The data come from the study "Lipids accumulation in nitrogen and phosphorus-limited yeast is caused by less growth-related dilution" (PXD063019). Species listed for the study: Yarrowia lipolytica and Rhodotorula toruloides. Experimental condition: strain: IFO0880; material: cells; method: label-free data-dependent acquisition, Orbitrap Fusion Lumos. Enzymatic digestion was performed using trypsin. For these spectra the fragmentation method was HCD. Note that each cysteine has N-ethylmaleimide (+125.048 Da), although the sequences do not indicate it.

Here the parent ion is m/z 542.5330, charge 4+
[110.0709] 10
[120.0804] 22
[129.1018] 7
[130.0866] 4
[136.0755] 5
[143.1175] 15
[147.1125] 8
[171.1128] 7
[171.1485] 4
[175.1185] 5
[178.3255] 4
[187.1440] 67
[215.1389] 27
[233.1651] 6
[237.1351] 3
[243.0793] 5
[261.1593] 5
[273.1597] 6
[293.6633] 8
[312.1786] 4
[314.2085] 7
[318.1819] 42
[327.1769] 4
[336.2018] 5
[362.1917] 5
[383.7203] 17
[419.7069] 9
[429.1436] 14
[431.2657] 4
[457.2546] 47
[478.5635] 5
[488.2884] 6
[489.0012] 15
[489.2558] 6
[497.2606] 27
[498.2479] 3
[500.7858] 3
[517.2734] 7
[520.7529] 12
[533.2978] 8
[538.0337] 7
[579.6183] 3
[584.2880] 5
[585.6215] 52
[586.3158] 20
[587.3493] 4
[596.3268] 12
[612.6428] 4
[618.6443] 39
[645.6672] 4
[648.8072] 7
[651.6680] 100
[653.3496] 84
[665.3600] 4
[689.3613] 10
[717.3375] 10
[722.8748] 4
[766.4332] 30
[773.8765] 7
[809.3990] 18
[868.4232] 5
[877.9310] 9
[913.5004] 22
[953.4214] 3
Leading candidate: TLVVHALHETLDDHPEAAAK
ID confidence: secure
Alternatives: none
Precursor error: -1.9 ppm
Cleavages seen: 14 of 19
Observed mass: 2166.103 Da
Residues whose order the peaks leave open: T10-L11, P15-A19
Assigned peaks:
110.0709 → immonium H
129.1018 → y1-H2O+
130.0866 → y1-NH3+
147.1125 → y1+
187.1440 → a2+
215.1389 → b2+
237.1351 → int(VH)
293.6633 → y6++
314.2085 → b3+
336.2018 → int(VVH)
362.1917 → y7++
419.7069 → y8++
478.5635 → y13+++
489.0012 → y18++++
489.2558 → y18++++ iso1
500.7858 → b9++
517.2734 → y19++++
538.0337 → parent-H2O++++
584.2880 → y11++
585.6215 → y16+++
586.3158 → y6+
618.6443 → y17+++
648.8072 → y12++
651.6680 → y18+++
665.3600 → b12++
689.3613 → y19+++
717.3375 → y13++
722.8748 → b13++
773.8765 → y14++
809.3990 → y15++
877.9310 → y16++
953.4214 → y9+